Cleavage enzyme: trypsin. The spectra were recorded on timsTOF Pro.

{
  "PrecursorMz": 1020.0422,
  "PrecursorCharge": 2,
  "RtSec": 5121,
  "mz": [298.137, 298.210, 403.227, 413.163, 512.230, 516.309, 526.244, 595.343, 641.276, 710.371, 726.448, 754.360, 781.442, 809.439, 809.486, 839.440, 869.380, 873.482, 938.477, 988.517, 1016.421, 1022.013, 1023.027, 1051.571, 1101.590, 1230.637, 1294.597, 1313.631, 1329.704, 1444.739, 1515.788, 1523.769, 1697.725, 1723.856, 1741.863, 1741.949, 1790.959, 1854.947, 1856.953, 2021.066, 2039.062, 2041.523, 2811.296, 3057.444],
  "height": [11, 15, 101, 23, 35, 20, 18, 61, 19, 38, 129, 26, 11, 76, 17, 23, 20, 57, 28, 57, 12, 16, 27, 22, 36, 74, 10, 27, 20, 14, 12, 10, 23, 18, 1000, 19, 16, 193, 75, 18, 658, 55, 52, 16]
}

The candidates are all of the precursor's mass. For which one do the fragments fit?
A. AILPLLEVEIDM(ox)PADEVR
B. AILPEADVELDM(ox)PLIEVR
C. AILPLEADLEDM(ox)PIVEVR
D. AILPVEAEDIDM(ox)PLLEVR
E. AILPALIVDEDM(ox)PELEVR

B. Per candidate, the matched b and y ions number 4 for A, 20 for B, 4 for C, 13 for D and 6 for E.

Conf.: 99%
Annotated peaks: 1741.863 y15 | 2039.062 p | 1854.947 y16 | 726.448 y6 | 403.227 y3 | 809.439 b8 | 1230.637 y10 | 595.343 b6 | 988.517 y8 | 873.482 y7 | 710.371 b7 | 1101.590 y9 | 512.230 internal PEADV | 938.477 b9 | 1313.631 b12 | 413.163 internal PEAD | 1051.571 b10 | 1329.704 y11 | 516.309 y4 | 641.276 internal PEADVE | 1723.856 y15-H2O | 809.486 y7-CH4SO | 1790.959 y16-CH4SO | 298.210 b3 | 1444.739 y12 | 1515.788 y13 | 781.442 a8 | 298.137 internal PEA | 1523.769 b14